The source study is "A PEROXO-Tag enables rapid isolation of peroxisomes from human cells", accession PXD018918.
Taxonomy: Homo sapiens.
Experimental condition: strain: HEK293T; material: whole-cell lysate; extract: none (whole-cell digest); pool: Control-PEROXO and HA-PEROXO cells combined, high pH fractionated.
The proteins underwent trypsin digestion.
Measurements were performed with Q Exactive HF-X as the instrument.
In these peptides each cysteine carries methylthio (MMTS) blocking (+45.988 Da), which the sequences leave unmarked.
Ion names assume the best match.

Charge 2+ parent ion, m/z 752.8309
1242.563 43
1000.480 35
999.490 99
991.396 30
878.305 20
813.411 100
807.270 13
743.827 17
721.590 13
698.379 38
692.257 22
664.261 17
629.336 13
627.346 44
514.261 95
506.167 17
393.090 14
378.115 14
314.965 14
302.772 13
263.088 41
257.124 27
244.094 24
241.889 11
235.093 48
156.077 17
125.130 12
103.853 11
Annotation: 156.077 y1, 235.093 a2, 244.094 int. DQ, 257.124 y2, 263.088 b2, 378.115 b3, 393.090 int. CDQ, 506.167 b4, 514.261 y5, 627.346 y6, 664.261 a5, 692.257 b5, 698.379 y7, 743.827 p-H2O 2+, 807.270 b6, 813.411 y8, 878.305 b7, 991.396 b8, 999.490 y9, 1242.563 y11
Candidates:
- ICDQWDALGSLTH - very strong
Modified residues: only the fixed ones
Chemical formula: C64H97N17O21S2
Precursor error: -0.9 ppm
Matched intensity: 86%
Cleavages seen: 9 of 12
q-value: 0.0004
Protein match: Alpha-actinin-4 (ACTN4, O43707)
Position in protein: 498-510
Organism: Homo sapiens
Precursor neutral mass: 1503.647 Da
Cleavage: one end was not made by the enzyme
Order not shown by the fragments: I1-C2, G9-L11